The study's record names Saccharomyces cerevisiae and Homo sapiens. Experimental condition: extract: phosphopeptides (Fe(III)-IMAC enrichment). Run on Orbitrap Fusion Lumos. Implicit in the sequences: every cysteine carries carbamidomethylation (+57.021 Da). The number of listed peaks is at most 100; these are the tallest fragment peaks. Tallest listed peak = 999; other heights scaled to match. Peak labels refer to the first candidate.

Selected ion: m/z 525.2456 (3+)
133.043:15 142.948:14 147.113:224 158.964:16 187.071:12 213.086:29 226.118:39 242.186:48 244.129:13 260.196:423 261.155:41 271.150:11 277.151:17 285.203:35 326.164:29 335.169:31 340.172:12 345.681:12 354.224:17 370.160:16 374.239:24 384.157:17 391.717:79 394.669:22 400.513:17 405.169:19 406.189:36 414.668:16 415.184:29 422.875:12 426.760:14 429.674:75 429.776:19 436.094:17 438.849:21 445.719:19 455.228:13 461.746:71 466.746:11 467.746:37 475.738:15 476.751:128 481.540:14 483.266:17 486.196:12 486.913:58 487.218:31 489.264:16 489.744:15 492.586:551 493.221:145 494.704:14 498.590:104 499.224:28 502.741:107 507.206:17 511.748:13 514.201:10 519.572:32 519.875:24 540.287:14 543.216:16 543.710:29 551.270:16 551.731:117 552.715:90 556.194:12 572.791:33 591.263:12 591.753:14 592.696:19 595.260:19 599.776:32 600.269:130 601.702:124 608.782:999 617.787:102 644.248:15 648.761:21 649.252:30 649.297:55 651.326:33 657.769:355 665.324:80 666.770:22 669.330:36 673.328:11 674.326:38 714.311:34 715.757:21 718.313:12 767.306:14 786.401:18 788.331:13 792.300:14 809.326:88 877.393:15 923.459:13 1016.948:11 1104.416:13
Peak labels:
| m/z | ion |
|---|---|
| 147.113 | y1 |
| 213.086 | internal PD |
| 242.186 | y2-H2O |
| 260.196 | y2 |
| 271.150 | b2 |
| 277.151 | b5-H3PO4 2+ |
| 340.172 | b3-H3PO4 |
| 345.681 | b6-H3PO4 2+ |
| 394.669 | b6 2+ |
| 445.719 | b8-H3PO4 2+ |
| 486.196 | b8-NH3 2+ |
| 492.586 | parent-H3PO4 3+ |
| 494.704 | b8 2+ |
| 502.741 | b9-H3PO4 2+ |
| 519.572 | parent-NH3 3+ |
| 543.216 | b9-NH3 2+ |
| 551.270 | b10-H3PO4 2+ |
| 551.731 | b9 2+ |
| 608.782 | b11-H3PO4 2+ |
| 648.761 | b11-H2O 2+ |
| 649.252 | b11-NH3 2+ |
| 657.769 | b11 2+ |
| 665.324 | b12-H3PO4 2+ |
| 714.311 | b12 2+ |
| 786.401 | y7 |
| 788.331 | b6 |
| 923.459 | y8 |
Likeliest peptide: RNS(+79.97)RGHAENPDIK (99%)
Molecular formula: C60H101N24O24P | Precursor error: -0.5 ppm | Explained intensity: 57% | Bond coverage: 7 of 12 | Neutral mass: 1572.715 Da | Residues whose order the peaks leave open: R1-N2, S3-G5, A7-E8, P10-D11